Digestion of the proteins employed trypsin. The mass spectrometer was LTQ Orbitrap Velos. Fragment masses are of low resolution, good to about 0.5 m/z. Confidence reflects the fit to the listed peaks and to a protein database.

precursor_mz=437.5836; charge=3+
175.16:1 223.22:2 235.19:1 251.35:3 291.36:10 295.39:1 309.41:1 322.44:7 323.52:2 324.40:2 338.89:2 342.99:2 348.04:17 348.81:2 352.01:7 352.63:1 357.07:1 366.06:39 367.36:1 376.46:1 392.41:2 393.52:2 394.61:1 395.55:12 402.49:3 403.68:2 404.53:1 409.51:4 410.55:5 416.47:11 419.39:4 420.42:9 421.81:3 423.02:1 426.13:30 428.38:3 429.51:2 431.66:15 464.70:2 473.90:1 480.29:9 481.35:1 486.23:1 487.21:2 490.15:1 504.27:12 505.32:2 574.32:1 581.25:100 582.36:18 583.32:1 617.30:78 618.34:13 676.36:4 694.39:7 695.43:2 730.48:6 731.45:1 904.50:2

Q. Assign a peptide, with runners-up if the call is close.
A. KFIDIITDFAK
Est. probability: 99%
Alternative assignments: none

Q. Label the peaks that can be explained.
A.
y5++ 291.36
y6++ 348.04
b6++ 366.06
b7++ 416.47
precursor-H2O+++ 431.66
y4 480.29
y4 isotope 481.35
b4 504.27
b4 isotope 505.32
y5 581.25
y5 isotope 582.36
b5 617.30
b5 isotope 618.34
y6-H2O 676.36
y6 694.39
y6 isotope 695.43
b6 730.48
b6 isotope 731.45

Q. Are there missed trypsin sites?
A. 1 left uncut: after K1.

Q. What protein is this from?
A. Carboxylic ester hydrolase (BEMITA_LOCUS12738, A0A9P0ALL6), residues 480 to 490.

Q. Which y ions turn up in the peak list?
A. y4, y5 and y6.

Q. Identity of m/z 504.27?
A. m/z 504.27 is due to b4, that is, the first 4 residues (KFID), charge 1+.